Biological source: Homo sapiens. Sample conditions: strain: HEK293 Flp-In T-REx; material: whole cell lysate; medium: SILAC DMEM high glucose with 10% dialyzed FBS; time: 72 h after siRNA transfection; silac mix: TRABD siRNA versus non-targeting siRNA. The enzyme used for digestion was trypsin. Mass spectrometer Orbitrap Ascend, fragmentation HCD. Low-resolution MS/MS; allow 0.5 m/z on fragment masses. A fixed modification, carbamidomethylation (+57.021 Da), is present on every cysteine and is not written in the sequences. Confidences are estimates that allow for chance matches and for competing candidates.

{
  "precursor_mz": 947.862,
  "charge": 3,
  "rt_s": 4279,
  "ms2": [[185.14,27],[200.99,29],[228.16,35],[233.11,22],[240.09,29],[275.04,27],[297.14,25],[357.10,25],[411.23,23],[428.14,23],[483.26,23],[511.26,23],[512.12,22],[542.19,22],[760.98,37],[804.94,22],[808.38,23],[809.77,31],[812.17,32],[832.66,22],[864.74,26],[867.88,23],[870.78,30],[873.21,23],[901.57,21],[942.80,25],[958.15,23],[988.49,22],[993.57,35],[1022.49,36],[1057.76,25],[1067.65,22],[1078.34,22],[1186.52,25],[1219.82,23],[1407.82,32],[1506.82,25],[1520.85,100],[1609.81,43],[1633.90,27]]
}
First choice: VQELGLSAPLTVLPTITCGHTIEILR(+10.01) - highly likely, 90%
Elemental formula: C120[13C]6H215N29[15N]4O38S
Precursor neutral mass: 2840.564 Da
Stretches of unproven order: V1-Q2, G5-A8, P9-V12, P14-T17, C18-E23
Marked peaks: 1520.85 is y13; 1022.49 is y18 2+; 228.16 is b2; 185.14 is y1; 1633.90 is y14; 357.10 is b3; 1186.52 is y22 2+; 411.23 is y3; 867.88 is b17 2+